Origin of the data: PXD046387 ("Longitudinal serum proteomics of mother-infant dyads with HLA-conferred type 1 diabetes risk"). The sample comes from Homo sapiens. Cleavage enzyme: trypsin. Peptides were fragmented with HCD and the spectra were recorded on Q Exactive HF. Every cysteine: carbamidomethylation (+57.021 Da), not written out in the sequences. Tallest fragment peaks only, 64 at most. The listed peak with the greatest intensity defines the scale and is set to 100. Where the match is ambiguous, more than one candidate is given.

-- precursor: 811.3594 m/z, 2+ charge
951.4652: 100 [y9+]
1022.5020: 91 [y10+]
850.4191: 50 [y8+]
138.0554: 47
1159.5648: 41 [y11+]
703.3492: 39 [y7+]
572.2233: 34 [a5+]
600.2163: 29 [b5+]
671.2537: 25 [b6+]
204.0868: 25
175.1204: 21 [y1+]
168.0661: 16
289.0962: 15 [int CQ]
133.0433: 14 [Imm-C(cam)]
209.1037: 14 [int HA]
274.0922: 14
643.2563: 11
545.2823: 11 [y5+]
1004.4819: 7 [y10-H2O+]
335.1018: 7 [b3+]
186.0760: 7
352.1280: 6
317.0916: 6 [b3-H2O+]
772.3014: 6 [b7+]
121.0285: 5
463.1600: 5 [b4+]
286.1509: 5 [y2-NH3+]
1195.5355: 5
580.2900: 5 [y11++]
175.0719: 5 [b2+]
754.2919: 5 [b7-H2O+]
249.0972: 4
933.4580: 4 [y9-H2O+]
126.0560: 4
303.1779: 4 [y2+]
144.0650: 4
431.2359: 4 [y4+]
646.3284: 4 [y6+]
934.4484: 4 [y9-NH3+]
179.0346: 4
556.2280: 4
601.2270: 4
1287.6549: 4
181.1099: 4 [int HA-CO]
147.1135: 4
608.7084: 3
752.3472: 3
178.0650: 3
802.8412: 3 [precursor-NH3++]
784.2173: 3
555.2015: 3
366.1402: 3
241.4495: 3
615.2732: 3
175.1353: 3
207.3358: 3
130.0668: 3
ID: SSCQHATFGTNGAQR [0.99]
PTMs: only the fixed ones | Error: -1.3 ppm | Matched intensity: 73% | Bonds covered: 12 of 14 | Protein match: Histidine-rich glycoprotein (HRG, P04196) | Protein's organism: Homo sapiens | Measured neutral mass: 1620.704 Da | Peptide ends: one end was not made by the enzyme